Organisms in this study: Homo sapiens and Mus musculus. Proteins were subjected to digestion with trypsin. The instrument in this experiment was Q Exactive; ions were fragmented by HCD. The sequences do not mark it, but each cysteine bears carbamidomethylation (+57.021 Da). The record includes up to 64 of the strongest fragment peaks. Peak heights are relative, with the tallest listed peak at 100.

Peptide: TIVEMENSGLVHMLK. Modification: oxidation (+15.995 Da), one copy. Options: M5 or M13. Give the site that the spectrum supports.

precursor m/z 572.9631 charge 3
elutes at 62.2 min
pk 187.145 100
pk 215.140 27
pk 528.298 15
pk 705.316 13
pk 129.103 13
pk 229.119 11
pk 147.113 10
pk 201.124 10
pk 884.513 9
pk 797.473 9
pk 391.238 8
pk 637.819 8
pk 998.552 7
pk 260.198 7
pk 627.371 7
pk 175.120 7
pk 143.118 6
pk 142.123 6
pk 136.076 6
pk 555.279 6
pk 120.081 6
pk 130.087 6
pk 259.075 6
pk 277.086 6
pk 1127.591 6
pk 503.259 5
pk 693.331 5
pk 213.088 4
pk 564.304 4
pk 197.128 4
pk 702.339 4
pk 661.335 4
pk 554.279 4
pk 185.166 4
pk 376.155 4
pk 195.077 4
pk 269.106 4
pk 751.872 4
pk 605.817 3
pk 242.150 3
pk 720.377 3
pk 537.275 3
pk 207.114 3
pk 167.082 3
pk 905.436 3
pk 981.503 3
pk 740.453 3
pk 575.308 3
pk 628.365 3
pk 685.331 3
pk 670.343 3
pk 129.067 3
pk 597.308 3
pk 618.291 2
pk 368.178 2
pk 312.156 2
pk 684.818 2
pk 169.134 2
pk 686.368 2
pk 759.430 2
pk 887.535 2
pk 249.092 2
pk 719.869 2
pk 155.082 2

Placement on M5 fits y4 at 528.298, y7 at 797.473 and y8 at 884.513; placement on M13 does not. The site is M5, and the peptide is written TIVEM[Oxidation]ENSGLVHMLK.

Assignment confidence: confident
Peak assignments:
187.145,a2
215.140,b2
528.298,y4
129.103,y1-H2O
229.119,int VE
147.113,y1
201.124,int VE-CO
884.513,y8
797.473,y7
391.238,y3
637.819,y11²⁺
998.552,y9
260.198,y2
627.371,y5
130.087,y1-NH3
259.075,int EM[Oxidation]-H2O
277.086,int EM[Oxidation]
1127.591,y10
693.331,y12-H2O²⁺
564.304,y10²⁺
197.128,b2-H2O
702.339,y12²⁺
376.155,int VEM[Oxidation]
269.106,int HM
751.872,y13²⁺
605.817,y11-CH4SO²⁺
720.377,y13-CH4SO²⁺ iso1
740.453,y6
670.343,y12-CH4SO²⁺
368.178,int VHM
249.092,int EM[Oxidation]-CO
719.869,y13-CH4SO²⁺